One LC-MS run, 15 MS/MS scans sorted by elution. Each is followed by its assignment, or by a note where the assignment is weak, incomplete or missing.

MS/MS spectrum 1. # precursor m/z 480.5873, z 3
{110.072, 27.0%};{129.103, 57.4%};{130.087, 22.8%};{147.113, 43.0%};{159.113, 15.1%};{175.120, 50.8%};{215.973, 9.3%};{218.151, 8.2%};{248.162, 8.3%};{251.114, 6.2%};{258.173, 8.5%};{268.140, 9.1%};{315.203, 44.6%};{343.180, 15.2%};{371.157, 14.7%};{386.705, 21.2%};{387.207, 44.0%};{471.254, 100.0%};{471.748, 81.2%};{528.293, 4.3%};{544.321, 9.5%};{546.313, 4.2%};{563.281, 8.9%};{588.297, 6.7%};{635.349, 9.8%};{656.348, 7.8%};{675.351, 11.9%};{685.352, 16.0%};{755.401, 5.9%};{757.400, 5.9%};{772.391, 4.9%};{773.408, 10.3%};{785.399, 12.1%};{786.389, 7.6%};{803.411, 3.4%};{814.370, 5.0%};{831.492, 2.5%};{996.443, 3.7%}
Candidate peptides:
1. SGPGKAKEPGTDPAK (confidence 90%)
Elemental formula: C61H102N18O22; Stretches of unproven order: S1-A6, K7-E8, G10-D12
Marked peaks: 147.113 is y1; 218.151 is y2; 315.203 is y3; 588.297 is y6; 685.352 is y7; 343.180 is y7++; 471.748 is y9++; 755.401 is b8; 563.281 is b12++; 129.103 is y1-H2O; 130.087 is y1-NH3; 371.157 is int(PGTD)

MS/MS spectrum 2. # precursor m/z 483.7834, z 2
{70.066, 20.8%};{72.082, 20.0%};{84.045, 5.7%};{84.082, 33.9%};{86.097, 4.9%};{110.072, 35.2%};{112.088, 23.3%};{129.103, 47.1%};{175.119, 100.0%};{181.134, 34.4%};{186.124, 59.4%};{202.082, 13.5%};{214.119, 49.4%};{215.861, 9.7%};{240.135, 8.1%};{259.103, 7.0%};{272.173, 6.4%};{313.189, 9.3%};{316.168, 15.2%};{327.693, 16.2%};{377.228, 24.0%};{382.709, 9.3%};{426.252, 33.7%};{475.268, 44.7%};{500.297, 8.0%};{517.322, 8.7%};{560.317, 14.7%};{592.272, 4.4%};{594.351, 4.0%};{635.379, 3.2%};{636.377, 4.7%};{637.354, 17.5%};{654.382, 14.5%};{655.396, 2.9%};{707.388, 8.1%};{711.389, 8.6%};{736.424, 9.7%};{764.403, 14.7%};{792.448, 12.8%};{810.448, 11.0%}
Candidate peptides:
1. NVVHSVRR (confidence 90%)
Elemental formula: C40H71N17O11; From protein: Bromodomain adjacent to zinc finger domain protein 2A (Baz2a, Q91YE5); Location: 592-599; Organism: Mus musculus; Stretches of unproven order: N1-V2, S5-R7
Marked peaks: 175.119 is y1; 517.322 is y4; 654.382 is y5; 327.693 is y5++; 377.228 is y6++; 214.119 is b2; 313.189 is b3; 792.448 is b7; 500.297 is y4-NH3; 636.377 is y5-H2O; 637.354 is y5-NH3; 736.424 is y6-NH3; 186.124 is a2; 475.268 is precursor-NH3++; 72.082 is imm(V); 110.072 is imm(H); 112.088 is imm(R-NH3)

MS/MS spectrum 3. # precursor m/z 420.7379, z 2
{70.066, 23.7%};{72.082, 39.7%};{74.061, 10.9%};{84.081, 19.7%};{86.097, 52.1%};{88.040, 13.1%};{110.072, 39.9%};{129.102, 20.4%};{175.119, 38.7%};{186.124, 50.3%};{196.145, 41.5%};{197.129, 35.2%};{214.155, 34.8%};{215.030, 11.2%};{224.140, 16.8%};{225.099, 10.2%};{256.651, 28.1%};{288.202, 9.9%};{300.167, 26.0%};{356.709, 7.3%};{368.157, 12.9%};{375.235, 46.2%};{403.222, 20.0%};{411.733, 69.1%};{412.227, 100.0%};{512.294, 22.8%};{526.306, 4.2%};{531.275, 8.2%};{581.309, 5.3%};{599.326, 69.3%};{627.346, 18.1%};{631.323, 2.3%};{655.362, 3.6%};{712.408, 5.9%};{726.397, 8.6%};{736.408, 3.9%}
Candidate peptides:
1. QLSHSLR (confidence 99%)
Elemental formula: C35H61N13O11; Stretches of unproven order: none
Marked peaks: 175.119 is y1; 288.202 is y2; 375.235 is y3; 512.294 is y4; 256.651 is y4++; 599.326 is y5; 300.167 is y5++; 712.408 is y6; 356.709 is y6++; 224.140 is b2-H2O; 214.155 is a2; 411.733 is precursor-H2O++; 412.227 is precursor-NH3++; 225.099 is int(SH); 86.097 is imm(L/I); 110.072 is imm(H)

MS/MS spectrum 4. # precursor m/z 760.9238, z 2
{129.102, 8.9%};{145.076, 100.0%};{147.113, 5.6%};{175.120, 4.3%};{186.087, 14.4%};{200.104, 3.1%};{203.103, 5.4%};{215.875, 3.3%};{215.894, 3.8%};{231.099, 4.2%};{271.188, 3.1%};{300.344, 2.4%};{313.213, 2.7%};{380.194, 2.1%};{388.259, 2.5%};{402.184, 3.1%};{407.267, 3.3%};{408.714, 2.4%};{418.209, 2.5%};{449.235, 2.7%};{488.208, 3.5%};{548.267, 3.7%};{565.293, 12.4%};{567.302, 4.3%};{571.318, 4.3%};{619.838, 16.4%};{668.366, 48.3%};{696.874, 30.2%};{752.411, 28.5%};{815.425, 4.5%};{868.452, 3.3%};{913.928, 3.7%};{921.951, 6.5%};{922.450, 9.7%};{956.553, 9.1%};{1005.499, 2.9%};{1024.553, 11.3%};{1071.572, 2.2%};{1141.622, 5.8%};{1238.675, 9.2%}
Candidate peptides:
1. RRHDAQQLQQLK (confidence 90%)
Elemental formula: C63H109N25O19; From protein: Retinitis pigmentosa 9 protein homolog (rp9, P97762); Location: 27-38; Organism: Mus musculus; Stretches of unproven order: A5-Q9, Q10-L11
Marked peaks: 147.113 is y1; 388.259 is y3; 956.553 is y8; 1071.572 is y9; 313.213 is b2; 565.293 is b4; 567.302 is b9++; 129.102 is y1-H2O; 548.267 is b4-NH3; 752.411 is precursor-NH3++
Probable co-eluting peptide: ANPPPTKTPPASASGK, charge 2, m/z 760.91; its peaks: 186.087 is b2; 380.194 is b4; 449.235 is y5; 815.425 is y9; 1141.622 is y12; 1238.675 is y13

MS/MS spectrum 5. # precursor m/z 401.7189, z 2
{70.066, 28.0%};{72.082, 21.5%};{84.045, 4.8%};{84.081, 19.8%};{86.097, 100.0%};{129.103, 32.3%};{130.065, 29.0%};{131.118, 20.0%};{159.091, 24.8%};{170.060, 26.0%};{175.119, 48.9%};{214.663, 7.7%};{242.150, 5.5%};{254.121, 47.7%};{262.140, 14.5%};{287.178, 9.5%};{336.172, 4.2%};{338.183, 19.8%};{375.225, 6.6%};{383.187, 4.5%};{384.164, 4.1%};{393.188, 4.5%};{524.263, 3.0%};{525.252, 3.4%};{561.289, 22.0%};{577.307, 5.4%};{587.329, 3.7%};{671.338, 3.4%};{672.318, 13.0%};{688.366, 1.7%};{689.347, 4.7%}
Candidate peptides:
1. LQGELDK (confidence 95%)
Elemental formula: C34H59N9O13; From protein: Hyaluronan mediated motility receptor (Hmmr, Q00547); Location: 756-762; Organism: Mus musculus; Stretches of unproven order: G3-E4, D6-K7
Marked peaks: 262.140 is y2; 375.225 is y3; 561.289 is y5; 689.347 is y6; 242.150 is b2; 129.103 is y1-H2O; 671.338 is y6-H2O; 672.318 is y6-NH3; 336.172 is y6-H2O++; 84.045 is imm(E-H2O); 84.081 is imm(K-NH3); 86.097 is imm(L/I)

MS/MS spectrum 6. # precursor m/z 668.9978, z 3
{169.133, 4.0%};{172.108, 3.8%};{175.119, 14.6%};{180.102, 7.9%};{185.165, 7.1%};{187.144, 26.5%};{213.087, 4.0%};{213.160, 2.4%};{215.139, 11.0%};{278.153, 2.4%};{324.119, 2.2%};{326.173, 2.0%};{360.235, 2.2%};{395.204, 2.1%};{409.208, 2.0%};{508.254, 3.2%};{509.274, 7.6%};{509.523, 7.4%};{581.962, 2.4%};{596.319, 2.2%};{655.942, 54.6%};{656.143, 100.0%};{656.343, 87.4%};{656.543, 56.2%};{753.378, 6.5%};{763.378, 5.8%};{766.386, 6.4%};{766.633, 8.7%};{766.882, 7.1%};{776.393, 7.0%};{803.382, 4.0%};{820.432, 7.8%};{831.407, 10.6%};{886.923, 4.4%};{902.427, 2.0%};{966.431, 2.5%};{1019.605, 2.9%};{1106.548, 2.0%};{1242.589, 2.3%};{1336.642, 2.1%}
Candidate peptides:
1. TLEPDLTEDDVENKKMK (confidence 90%)
Elemental formula: C84H141N21O33S; From protein: Transcriptional repressor p66 alpha (Gatad2a, Q8CHY6); Location: 14-30; Organism: Mus musculus; Stretches of unproven order: T1-L2, P4-L6, T7-E8, D9-K15, M16-K17
Marked peaks: 278.153 is y2; 1106.548 is y9; 1336.642 is y11; 831.407 is y14++; 215.139 is b2; 886.923 is y15-H2O++; 326.173 is b3-H2O; 187.144 is a2

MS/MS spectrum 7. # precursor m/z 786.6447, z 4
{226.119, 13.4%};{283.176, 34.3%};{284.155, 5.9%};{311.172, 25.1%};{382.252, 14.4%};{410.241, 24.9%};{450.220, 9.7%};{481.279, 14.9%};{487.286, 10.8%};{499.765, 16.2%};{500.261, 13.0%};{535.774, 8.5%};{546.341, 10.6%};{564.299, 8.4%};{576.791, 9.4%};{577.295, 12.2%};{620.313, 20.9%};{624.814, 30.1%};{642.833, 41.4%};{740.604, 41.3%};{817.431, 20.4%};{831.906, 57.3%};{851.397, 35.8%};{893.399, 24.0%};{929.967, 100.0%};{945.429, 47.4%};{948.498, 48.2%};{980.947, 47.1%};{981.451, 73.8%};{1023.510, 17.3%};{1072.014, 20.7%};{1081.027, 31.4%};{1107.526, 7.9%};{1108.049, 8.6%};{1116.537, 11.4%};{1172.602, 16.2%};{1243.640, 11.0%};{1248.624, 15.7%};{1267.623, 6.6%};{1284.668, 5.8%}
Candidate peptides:
1. GGPVVATAASTAGGTSPVSSSSAASSPSSGRAPGAAK (confidence 90%)
Elemental formula: C128H215N41O51; Stretches of unproven order: G1-V4, T7-T11, G13-S16, P17-V18, S19-A23, S25-K37
Marked peaks: 1172.602 is y13; 1243.640 is y14; 831.906 is y19++; 929.967 is y21++; 620.313 is y21+++; 1081.027 is y25++; 1116.537 is y26++; 311.172 is b4; 410.241 is b5; 481.279 is b6; 1072.014 is y25-H2O++; 1267.623 is b16-H2O; 283.176 is a4; 226.119 is int(APG)

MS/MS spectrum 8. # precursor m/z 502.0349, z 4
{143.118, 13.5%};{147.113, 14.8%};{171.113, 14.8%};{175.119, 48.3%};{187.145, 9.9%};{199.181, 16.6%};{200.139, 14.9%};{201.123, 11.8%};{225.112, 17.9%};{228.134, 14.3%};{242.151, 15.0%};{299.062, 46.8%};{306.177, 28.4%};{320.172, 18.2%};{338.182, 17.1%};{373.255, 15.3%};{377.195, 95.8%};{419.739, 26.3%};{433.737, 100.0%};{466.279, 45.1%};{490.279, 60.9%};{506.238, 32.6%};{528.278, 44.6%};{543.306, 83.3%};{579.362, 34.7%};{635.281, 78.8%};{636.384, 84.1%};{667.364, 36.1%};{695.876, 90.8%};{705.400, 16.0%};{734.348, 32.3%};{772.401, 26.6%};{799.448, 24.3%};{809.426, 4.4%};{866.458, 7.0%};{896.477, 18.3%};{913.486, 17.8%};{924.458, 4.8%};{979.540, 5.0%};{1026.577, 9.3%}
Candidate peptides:
1. IRMTHNLLLNYGLYRK (confidence 99%)
Elemental formula: C91H149N27O22S; Stretches of unproven order: I1-M3, T4-H5, Y14-R15
Marked peaks: 147.113 is y1; 466.279 is y3; 579.362 is y4; 636.384 is y5; 799.448 is y6; 913.486 is y7; 1026.577 is y8; 201.123 is b3++; 320.172 is b5++; 377.195 is b6++; 866.458 is b7; 433.737 is b7++; 979.540 is b8; 490.279 is b8++; 896.477 is y7-NH3; 143.118 is int(GL-CO); 171.113 is int(GL); 200.139 is int(NL-CO); 228.134 is int(NL)

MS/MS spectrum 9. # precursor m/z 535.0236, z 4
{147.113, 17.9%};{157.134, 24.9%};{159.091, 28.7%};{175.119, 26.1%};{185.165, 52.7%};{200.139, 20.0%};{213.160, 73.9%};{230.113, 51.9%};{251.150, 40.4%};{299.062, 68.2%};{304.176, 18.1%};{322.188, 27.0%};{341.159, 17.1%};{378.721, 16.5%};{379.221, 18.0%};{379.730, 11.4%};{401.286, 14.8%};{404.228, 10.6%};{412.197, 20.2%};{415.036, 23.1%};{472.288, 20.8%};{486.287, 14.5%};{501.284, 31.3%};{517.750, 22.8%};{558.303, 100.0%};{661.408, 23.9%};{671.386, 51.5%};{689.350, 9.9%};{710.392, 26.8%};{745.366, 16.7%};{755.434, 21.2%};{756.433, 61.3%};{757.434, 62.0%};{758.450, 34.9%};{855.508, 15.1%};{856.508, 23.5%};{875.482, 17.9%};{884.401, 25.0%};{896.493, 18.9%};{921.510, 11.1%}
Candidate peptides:
1. KFKENDASNIDGFLGPWAK (confidence 90%)
Elemental formula: C98H145N25O29; From protein: Pre-mRNA-processing factor 17 (Cdc40, Q9DC48); Location: 180-198; Organism: Mus musculus; Stretches of unproven order: K1-N9, I10-D11, G12-F13, W17-A18
Marked peaks: 147.113 is y1; 404.228 is y3; 501.284 is y4; 251.150 is y4++; 558.303 is y5; 671.386 is y6; 875.482 is y8; 517.750 is b9++; 200.139 is y2-H2O; 745.366 is b6-NH3; 341.159 is int(GPW); 412.197 is int(GPWA); 159.091 is imm(W)

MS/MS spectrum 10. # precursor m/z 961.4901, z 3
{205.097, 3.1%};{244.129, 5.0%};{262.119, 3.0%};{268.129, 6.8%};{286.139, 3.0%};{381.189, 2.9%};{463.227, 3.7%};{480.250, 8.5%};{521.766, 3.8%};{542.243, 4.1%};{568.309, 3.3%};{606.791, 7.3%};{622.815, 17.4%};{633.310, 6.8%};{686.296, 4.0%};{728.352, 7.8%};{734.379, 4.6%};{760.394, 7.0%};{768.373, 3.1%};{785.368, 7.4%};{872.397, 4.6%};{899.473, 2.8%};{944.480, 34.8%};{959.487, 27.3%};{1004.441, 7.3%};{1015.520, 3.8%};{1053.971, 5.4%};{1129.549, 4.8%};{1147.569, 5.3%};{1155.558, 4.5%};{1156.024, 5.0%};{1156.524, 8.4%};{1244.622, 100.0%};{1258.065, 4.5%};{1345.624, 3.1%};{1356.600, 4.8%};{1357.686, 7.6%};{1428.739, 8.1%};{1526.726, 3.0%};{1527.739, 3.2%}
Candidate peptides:
1. LASIKAEADKIYSFTDNAPSPSIGGSSR (confidence 90%)
Elemental formula: C125H200N34O44; Stretches of unproven order: L1-D9, K10-F14, T15-D16, P19-S20, P21-I23, G24-R28
Marked peaks: 463.227 is y5; 760.394 is y8; 944.480 is y10; 1015.520 is y11; 1129.549 is y12; 1345.624 is y14; 899.473 is b9

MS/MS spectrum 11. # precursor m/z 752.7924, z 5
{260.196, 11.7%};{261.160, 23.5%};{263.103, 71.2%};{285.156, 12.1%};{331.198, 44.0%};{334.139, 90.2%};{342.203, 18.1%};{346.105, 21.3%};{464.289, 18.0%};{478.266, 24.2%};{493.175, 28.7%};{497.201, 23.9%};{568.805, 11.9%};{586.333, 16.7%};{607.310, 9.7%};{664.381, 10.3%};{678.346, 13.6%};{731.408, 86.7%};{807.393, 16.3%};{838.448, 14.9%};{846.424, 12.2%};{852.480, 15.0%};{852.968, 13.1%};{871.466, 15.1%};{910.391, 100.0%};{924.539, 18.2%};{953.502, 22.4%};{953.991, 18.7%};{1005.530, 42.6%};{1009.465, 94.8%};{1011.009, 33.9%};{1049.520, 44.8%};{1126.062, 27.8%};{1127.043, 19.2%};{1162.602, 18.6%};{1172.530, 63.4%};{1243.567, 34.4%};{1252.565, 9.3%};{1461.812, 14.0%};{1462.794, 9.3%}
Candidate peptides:
1. IFPKPNLNITEEITEDSDEIPSQFISRKELEK (confidence 60%)
Marked peaks: 1461.812 is y12; 731.408 is y12++; 852.480 is y14++; 953.502 is y16++; 1011.009 is y17++; 1126.062 is y19++; 261.160 is b2; 924.539 is b8; 664.381 is int(PKPNLN)
Probable co-eluting peptide: DFAYVCEAEFPSK, charge 2, m/z 753.33; its peaks: 263.103 is b2; 331.198 is y3; 334.139 is b3; 478.266 is y4; 497.201 is b4; 607.310 is y5; 678.346 is y6; 807.393 is y7; 1009.465 is y9; 1172.530 is y10; 1243.567 is y11

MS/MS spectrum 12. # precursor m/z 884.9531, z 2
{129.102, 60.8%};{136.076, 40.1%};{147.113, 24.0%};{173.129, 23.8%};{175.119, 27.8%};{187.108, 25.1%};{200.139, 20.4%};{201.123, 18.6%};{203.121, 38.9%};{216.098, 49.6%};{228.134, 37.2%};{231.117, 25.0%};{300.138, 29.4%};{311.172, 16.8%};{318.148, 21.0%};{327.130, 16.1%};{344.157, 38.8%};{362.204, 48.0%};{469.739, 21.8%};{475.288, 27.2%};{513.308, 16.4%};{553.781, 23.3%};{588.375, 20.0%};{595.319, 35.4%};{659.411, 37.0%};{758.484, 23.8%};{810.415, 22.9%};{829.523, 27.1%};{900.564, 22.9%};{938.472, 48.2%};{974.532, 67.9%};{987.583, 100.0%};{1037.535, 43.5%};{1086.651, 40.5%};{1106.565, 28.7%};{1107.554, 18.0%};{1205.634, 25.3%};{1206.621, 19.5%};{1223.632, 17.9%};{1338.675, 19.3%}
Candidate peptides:
1. MVSISNYPLSAALTCAK (confidence 90%)
Elemental formula: C77H129N19O24S2; From protein: Ribosomal RNA small subunit methyltransferase NEP1 (Emg1, O35130); Location: 216-232; Organism: Mus musculus; Stretches of unproven order: M1-V2, S5-Y7, P8-A16
Marked peaks: 147.113 is y1; 974.532 is y10; 1338.675 is y13; 231.117 is b2; 318.148 is b3; 129.102 is y1-H2O; 200.139 is y2-H2O; 201.123 is y2-NH3; 300.138 is b3-H2O; 203.121 is a2; 136.076 is imm(Y)
Probable co-eluting peptide: ALSSHVSQQVSVSQQVSAAVALLSQK, charge 3, m/z 884.82; its peaks: 362.204 is y3; 475.288 is y4; 588.375 is y5; 595.319 is b6; 659.411 is y6; 810.415 is b8; 938.472 is b9; 987.583 is y10; 1037.535 is b10; 1086.651 is y11; 1223.632 is b12

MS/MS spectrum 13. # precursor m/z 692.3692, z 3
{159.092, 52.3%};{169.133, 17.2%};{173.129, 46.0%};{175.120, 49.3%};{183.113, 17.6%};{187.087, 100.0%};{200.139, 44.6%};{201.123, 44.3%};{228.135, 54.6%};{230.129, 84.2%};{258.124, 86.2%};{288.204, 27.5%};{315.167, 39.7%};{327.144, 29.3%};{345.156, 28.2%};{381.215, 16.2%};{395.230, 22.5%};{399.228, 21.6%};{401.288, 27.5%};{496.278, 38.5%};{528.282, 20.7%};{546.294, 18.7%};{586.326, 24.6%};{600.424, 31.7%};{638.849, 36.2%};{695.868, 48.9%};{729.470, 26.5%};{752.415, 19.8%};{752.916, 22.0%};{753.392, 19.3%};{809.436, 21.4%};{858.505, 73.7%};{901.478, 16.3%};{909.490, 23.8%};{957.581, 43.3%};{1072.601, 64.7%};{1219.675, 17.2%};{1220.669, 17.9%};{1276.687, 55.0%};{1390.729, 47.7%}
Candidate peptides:
1. AWSLNLNGFDVEEAKILR (confidence 99%)
Elemental formula: C94H147N25O28; From protein: Cell division cycle protein 20 homolog (Cdc20, Q9JJ66); Location: 115-132; Organism: Mus musculus; Stretches of unproven order: A1-W2, A14-K15
Marked peaks: 175.120 is y1; 288.204 is y2; 401.288 is y3; 600.424 is y5; 729.470 is y6; 858.505 is y7; 957.581 is y8; 1072.601 is y9; 1219.675 is y10; 1276.687 is y11; 638.849 is y11++; 1390.729 is y12; 695.868 is y12++; 752.415 is y13++; 809.436 is y14++; 909.490 is y16++; 258.124 is b2; 345.156 is b3; 528.282 is y9-NH3++; 327.144 is b3-H2O; 230.129 is a2; 173.129 is int(SL-CO); 183.113 is int(SL-H2O); 200.139 is int(AK); 201.123 is int(SL); 228.135 is int(LN); 315.167 is int(SLN); 159.092 is imm(W); 752.916 is y13++ M+1; 1220.669 is y10 M+1

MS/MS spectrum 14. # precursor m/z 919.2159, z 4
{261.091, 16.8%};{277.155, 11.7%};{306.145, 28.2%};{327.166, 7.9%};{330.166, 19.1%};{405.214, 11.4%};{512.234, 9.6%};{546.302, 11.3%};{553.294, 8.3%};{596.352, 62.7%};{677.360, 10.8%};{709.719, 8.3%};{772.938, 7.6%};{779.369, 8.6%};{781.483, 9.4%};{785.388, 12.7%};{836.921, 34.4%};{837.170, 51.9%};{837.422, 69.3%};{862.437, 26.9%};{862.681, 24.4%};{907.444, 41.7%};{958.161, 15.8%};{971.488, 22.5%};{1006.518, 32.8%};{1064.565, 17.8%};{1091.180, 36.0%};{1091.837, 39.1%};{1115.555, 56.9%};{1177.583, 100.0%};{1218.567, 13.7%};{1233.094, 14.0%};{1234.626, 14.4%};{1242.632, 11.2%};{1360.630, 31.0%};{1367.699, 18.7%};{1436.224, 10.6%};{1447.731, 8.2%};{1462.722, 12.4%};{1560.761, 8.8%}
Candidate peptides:
1. DITPQTFHSYLEDIINYRWELEEGKPNPLR (confidence 60%)
Marked peaks: 596.352 is y5; 781.483 is y7; 709.719 is y17+++; 1242.632 is y20++; 1367.699 is y22++; 1436.224 is y23++; 1115.555 is y27+++; 836.921 is y27++++; 330.166 is b3; 1177.583 is y19-NH3++; 785.388 is b7-H2O; 327.166 is int(TPQ); 837.170 is y27++++ M+1; 837.422 is y27++++ M+2

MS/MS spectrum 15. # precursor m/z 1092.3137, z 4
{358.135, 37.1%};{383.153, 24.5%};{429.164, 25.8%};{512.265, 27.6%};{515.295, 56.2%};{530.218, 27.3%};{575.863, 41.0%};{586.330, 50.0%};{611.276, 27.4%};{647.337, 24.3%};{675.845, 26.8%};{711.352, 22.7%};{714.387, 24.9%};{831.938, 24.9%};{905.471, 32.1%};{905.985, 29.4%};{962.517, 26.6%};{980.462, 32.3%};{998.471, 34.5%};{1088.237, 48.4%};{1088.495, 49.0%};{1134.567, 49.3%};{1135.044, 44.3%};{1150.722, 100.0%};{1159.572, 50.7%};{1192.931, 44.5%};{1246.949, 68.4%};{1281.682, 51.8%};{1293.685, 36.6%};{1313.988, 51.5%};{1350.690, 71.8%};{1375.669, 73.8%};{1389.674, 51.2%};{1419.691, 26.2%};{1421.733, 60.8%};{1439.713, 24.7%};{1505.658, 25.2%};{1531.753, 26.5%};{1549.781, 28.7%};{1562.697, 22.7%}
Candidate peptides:
1. NQDATVYVGGLDEKVSEPLLWELFLQAGPVVNTHMPKDR (confidence 90%)
Elemental formula: C196H305N51O60S; From protein: Splicing factor 3B subunit 4 (Sf3b4, Q8QZY9); Location: 10-48; Organism: Mus musculus; Stretches of unproven order: N1-D3, A4-T5, V6-L23, P29-V31, N32-M35, P36-R39
Marked peaks: 515.295 is y4; 998.471 is y8; 647.337 is y11++; 1350.690 is y12; 675.845 is y12++; 1421.733 is y13; 1549.781 is y14; 831.938 is y15++; 905.471 is y16++; 358.135 is b3; 530.218 is b5; 980.462 is y8-H2O; 611.276 is b6-H2O

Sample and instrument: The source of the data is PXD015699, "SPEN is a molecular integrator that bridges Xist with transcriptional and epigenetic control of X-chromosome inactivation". Material from Mus musculus was analysed. Conditions of this sample: material: nuclear extract; extract: GFP-trap immunoprecipitate. Cleavage enzyme: trypsin. For these measurements the instrument was Q Exactive HF-X and fragmentation was done by HCD.